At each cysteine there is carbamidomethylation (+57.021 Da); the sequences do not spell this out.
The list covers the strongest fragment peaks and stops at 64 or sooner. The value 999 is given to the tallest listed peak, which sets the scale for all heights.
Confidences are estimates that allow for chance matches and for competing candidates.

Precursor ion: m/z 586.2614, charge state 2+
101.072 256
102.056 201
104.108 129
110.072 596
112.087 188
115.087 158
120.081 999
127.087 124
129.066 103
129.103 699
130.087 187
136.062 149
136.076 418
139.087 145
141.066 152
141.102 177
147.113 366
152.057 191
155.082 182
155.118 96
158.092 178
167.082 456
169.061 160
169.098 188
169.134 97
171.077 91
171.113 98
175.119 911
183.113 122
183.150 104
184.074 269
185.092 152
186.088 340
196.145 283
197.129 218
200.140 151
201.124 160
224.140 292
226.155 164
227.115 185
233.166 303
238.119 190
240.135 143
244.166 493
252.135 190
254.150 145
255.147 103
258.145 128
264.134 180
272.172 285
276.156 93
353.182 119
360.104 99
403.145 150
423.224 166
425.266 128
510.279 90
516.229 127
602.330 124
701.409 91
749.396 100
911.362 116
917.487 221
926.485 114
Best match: IFDDEEFEK
Posterior probability: 0.99
Close rivals: -
Modified residues: none
Chemical formula: C53H74N10O20
Monoisotopic mass: 1170.5081 Da
Explained intensity: 23%
Cleavages seen: 4 of 8
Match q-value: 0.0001
Protein: Saccharopine dehydrogenase [NAD(+), L-lysine-forming] (lys-4, Q7SFX6)
Location: 45-53
Taxon: Neurospora crassa
Matched peaks: 102.056 [imm. E]; 120.081 [imm. F]; 129.103 [y1-H2O]; 130.087 [y1-NH3]; 147.113 [y1]; 233.166 [a2]; 258.145 [y2-H2O]; 276.156 [y2]; 423.224 [y3]; 911.362 [y7]

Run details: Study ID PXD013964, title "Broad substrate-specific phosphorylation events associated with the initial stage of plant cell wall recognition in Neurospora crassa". Sampled organism(s): Neurospora crassa. The enzyme used for digestion was trypsin. Which instrument? Q Exactive.